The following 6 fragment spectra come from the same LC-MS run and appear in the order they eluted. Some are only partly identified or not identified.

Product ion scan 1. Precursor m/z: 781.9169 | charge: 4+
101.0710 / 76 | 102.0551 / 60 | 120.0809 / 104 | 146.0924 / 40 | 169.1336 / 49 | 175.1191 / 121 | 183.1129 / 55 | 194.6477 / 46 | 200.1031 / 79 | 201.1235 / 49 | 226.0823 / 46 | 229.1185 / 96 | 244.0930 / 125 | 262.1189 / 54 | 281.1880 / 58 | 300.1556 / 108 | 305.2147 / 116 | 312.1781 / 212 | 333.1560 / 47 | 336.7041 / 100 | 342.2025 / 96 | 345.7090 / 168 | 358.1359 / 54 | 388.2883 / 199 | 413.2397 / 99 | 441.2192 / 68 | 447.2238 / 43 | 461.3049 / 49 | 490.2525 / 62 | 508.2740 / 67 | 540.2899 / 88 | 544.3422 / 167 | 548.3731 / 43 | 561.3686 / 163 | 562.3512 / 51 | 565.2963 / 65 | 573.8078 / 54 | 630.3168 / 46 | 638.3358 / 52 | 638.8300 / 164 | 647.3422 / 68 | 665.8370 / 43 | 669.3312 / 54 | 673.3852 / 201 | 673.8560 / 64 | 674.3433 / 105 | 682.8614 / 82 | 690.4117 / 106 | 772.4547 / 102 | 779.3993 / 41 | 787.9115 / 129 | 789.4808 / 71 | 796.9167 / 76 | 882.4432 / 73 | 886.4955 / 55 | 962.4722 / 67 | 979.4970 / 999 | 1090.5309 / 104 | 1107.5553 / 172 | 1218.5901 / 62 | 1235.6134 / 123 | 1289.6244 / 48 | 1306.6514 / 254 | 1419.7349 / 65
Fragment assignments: y(8) (979.4970), y(11) (1306.6514), y(2) (312.1781), b(3)-NH3 (673.3852), y(9) (1107.5553), b(3)²⁺ (345.7090), b(2)-NH3 (544.3422), b(8)-NH3²⁺ (638.8300), b(2) (561.3686), b(11)-H2O²⁺ (787.9115), internal NE (244.0930), y(10) (1235.6134), y(1) (175.1191), cleaved tag (305.2147), internal AID (300.1556), b(3) (690.4117), b(9)-NH3²⁺ (674.3433), immonium F (120.0809), y(9)-NH3 (1090.5309), b(4)-NH3 (772.4547), b(3)-H2O²⁺ (336.7041), internal AIDL (413.2397), internal EV (229.1185), internal IDL (342.2025), y(4) (540.2899), b(9)²⁺ (682.8614), internal AQ (200.1031), a(1) (101.0710), b(11)²⁺ (796.9167), y(7) (882.4432), b(4) (789.4808), b(8)²⁺ (647.3422), y(3) (441.2192), y(8)-NH3 (962.4722), b(6)-NH3²⁺ (508.2740), b(7)-NH3²⁺ (565.2963), y(12) (1419.7349), b(9)-H2O²⁺ (673.8560), y(8)²⁺ (490.2525), y(10)-NH3 (1218.5901), immonium E (102.0551), b(2)²⁺ (281.1880), b(5)-NH3 (886.4955), internal NF (262.1189), y(5) (669.3312), b(7)²⁺ (573.8078), internal NEN (358.1359), b(8)-H2O²⁺ (638.3358), internal K(+304.21)E (562.3512), internal EV-CO (201.1235), y(11)-NH3 (1289.6244), internal NFA (333.1560), internal NE-H2O (226.0823), internal FAID (447.2238), y(20)³⁺ (779.3993)
Best candidate: QK(+304.21)EVNENFAIDLIAQQPVNEVEHR
Confidence in the match: 0.99
Explained intensity: 91%
Cleavages seen: 18 of 23

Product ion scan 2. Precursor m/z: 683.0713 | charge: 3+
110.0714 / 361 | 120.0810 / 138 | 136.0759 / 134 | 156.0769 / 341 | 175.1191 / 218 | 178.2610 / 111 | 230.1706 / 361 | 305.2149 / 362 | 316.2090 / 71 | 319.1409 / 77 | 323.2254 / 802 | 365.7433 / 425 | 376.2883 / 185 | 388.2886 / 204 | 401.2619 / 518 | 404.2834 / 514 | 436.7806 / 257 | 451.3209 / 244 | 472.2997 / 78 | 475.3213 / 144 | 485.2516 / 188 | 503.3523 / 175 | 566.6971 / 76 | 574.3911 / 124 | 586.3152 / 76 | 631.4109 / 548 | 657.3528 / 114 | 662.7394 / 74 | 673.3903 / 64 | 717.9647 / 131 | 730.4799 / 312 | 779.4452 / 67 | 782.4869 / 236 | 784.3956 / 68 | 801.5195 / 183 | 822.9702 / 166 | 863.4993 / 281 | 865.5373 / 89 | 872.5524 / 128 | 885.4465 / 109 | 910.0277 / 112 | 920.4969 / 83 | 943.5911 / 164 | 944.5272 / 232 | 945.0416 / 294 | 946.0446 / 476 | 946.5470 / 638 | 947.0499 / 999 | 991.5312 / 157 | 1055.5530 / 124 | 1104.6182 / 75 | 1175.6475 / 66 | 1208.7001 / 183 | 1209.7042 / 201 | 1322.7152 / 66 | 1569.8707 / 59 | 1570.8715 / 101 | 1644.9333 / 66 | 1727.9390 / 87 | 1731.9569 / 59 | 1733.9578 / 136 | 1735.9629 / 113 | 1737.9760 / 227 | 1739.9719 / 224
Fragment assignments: b(4) (631.4109), b(1) (404.2834), cleaved tag (305.2149), immonium H (110.0714), y(1) (156.0769), b(5) (730.4799), a(1) (376.2883), b(6) (801.5195), b(2) (503.3523), immonium Y (136.0759), b(3) (574.3911), y(2) (319.1409)
Best candidate: (+304.21)-VVAGVATALGH(+15.99)K(+304.21)YH
Confidence in the match: 0.40
Next best: (+304.21)-VVAGVAATLGH(+15.99)K(+304.21)YH (0.30)
These differ by one swap of neighbours.

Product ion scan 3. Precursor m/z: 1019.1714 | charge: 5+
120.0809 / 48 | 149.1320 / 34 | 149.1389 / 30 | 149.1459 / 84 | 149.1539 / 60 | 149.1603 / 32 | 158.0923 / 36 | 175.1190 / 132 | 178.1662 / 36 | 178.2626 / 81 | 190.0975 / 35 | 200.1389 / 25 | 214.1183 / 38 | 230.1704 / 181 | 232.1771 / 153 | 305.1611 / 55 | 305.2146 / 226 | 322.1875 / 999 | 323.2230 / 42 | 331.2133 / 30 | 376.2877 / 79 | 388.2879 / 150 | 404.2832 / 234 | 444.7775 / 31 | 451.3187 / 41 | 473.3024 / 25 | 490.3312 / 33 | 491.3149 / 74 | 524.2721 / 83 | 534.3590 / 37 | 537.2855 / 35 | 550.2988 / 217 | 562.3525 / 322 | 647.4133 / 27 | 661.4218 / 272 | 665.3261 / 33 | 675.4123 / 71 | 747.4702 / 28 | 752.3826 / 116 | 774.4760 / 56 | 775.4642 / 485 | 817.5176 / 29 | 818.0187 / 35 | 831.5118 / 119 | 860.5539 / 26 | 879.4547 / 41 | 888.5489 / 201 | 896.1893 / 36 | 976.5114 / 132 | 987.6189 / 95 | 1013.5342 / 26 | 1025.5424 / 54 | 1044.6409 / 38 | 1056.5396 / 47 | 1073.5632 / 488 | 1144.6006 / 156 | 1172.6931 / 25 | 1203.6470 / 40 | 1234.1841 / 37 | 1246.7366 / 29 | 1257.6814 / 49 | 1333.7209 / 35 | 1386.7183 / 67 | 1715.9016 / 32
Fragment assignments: y(2) (322.1875), y(9) (1073.5632), b(5) (775.4642), b(3) (562.3525), b(4) (661.4218), b(1) (404.2832), cleaved tag (305.2146), y(4) (550.2988), b(6) (888.5489), y(10) (1144.6006), y(1) (175.1190), y(8) (976.5114), b(11)²⁺ (831.5118), b(7) (987.6189), internal PPTLD (524.2721), a(1) (376.2877), b(2) (491.3149), internal GQGK(+304.21) (675.4123), y(12) (1386.7183), y(2)-NH3 (305.1611), internal PSFC(+57.02)TK(+304.21) (1025.5424), y(11) (1257.6814), immonium F (120.0809), y(9)-NH3 (1056.5396), y(7) (879.4547), b(8) (1044.6409), internal VN (214.1183), a(3) (534.3590), y(1)-NH3 (158.0923), b(17)³⁺ (896.1893), y(9)²⁺ (537.2855), internal GK(+304.21) (490.3312), y(5) (665.3261), a(5) (747.4702), a(6) (860.5539), b(9) (1172.6931), b(2)-H2O (473.3024)
Best candidate: (+304.21)-VSAVNIVGQGK(+304.21)PSFC(+57.02)TK(+304.21)PITC(+57.02)K(+304.21)DELAPPTLDLDFR isolated at M+1
Confidence in the match: 0.99
Explained intensity: 77%
Cleavages seen: 21 of 34

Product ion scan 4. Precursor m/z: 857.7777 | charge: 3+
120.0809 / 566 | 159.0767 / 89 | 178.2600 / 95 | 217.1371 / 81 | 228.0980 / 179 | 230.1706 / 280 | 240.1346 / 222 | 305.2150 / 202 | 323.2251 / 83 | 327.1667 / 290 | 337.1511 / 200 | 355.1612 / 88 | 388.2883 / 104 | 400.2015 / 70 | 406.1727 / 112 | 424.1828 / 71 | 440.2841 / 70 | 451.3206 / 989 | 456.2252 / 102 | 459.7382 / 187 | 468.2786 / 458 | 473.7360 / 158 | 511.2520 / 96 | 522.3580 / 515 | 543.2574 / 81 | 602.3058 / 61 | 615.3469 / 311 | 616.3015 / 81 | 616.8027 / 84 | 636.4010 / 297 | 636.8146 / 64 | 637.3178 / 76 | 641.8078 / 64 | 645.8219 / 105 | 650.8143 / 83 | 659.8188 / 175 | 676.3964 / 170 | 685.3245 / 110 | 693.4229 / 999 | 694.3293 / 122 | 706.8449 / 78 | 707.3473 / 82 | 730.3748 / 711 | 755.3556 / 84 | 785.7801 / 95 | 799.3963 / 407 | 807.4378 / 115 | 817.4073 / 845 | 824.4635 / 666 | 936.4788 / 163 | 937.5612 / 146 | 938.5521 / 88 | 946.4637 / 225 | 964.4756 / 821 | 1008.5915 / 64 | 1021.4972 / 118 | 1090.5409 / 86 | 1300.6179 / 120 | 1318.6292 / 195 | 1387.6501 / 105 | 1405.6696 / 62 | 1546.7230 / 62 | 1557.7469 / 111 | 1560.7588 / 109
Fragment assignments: y(4) (693.4229), y(1) (451.3206), b(4) (817.4073), b(5) (964.4756), b(3) (730.3748), y(5) (824.4635), immonium F (120.0809), y(2) (522.3580), b(1) (468.2786), b(4)-H2O (799.3963), b(2) (615.3469), y(3) (636.4010), b(5)-H2O (946.4637), cleaved tag (305.2150), b(9) (1318.6292), y(4)-NH3 (676.3964), a(5) (936.4788), b(9)-H2O (1300.6179), b(6) (1021.4972), y(5)-NH3 (807.4378), b(10)-H2O (1387.6501), internal SA (159.0767), internal GD(-18.01)LS (355.1612), a(1) (440.2841), y(7) (1008.5915), b(10) (1405.6696)
Best candidate: (+304.21)-YFDSFGD(-18.01)LSSASAIMGNAK(+304.21)
Confidence in the match: 0.80
Next best: (+304.21)-YFDSFGDLS(-18.01)SASAIMGNAK(+304.21) (0.05)
The site of the modification is ambiguous.

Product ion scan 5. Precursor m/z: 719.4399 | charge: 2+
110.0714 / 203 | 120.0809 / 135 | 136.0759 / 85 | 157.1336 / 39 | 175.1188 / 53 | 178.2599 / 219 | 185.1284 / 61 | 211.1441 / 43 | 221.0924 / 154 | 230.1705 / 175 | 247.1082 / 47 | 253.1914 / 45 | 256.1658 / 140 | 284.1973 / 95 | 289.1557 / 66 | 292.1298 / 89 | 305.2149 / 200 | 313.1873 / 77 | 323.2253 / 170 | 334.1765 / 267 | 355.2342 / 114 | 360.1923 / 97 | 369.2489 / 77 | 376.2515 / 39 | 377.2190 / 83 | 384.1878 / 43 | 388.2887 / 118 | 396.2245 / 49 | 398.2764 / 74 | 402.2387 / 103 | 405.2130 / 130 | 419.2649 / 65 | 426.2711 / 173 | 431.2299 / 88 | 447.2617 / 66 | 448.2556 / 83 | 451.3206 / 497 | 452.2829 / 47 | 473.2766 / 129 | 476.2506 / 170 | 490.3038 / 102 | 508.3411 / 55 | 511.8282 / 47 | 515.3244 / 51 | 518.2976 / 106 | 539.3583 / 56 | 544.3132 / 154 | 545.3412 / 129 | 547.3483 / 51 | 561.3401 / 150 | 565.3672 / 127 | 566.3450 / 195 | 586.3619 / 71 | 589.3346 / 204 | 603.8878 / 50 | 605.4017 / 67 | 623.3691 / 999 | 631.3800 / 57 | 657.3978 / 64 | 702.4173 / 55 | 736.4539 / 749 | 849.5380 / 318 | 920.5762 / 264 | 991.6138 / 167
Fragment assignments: y(3) (623.3691), y(4) (736.4539), y(1) (451.3206), y(5) (849.5380), b(3) (334.1765), y(6) (920.5762), b(6) (589.3346), cleaved tag (305.2149), y(2) (566.3450), y(7) (991.6138), b(2) (221.0924), a(6) (561.3401), internal LAA (256.1658), internal GLLA (355.2342), b(5) (518.2976), a(5) (490.3038), internal GLL (284.1973), immonium Y (136.0759), internal LLAA (369.2489), b(4) (447.2617), a(4) (419.2649), internal LA (185.1284), b(7) (702.4173), internal LA-CO (157.1336)
Best candidate: YGLLAAILGDK(+304.21)
Confidence in the match: 0.99
Explained intensity: 58%
Cleavages seen: 9 of 10

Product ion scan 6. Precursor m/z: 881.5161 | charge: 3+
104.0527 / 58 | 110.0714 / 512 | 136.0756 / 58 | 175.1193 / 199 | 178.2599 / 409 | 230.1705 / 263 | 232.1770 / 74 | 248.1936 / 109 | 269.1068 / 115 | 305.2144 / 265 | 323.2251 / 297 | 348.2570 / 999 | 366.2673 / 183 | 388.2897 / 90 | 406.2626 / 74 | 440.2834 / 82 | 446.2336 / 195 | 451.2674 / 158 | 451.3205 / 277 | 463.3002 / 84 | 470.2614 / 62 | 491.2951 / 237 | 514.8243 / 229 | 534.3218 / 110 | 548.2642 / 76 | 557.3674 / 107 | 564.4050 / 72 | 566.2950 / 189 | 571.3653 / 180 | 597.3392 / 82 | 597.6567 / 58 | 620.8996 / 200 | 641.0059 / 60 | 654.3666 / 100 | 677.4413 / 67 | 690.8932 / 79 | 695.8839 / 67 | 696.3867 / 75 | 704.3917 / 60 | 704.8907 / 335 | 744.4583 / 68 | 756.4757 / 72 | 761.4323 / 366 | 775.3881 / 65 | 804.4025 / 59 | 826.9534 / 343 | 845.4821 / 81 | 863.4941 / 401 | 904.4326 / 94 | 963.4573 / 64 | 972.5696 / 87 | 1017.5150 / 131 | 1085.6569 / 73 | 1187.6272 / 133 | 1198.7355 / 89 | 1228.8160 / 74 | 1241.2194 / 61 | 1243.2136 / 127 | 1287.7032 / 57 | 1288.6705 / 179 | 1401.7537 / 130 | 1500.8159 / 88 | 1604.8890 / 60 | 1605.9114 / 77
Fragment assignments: cleaved tag (305.2144), b(3)²⁺ (514.8243), b(5)²⁺ (620.8996), y(1) (175.1193), b(4)²⁺ (571.3653), y(11) (1288.6705), y(10) (1187.6272), y(8) (1017.5150), y(12) (1401.7537), y(7) (904.4326), y(13) (1500.8159), a(1) (440.2834), y(4) (548.2642), b(8)²⁺ (756.4757), b(6)²⁺ (677.4413), y(6) (775.3881), immonium Y (136.0756)
Best candidate: (+304.21)-YK(+304.21)QIVLTGILEQVVNC(+57.02)R isolated at M+1
Confidence in the match: 0.99
Explained intensity: 23%
Cleavages seen: 11 of 16

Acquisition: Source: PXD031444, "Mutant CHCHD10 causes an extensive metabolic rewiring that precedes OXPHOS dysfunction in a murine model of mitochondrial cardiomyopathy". Sample from Mus musculus. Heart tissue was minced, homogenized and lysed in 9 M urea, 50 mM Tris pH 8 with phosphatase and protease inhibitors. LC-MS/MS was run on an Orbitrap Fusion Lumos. Conditions of this sample: material: heart. Proteins were cut into peptides with trypsin. The instrument was Orbitrap Fusion Lumos, and the fragmentation method was HCD.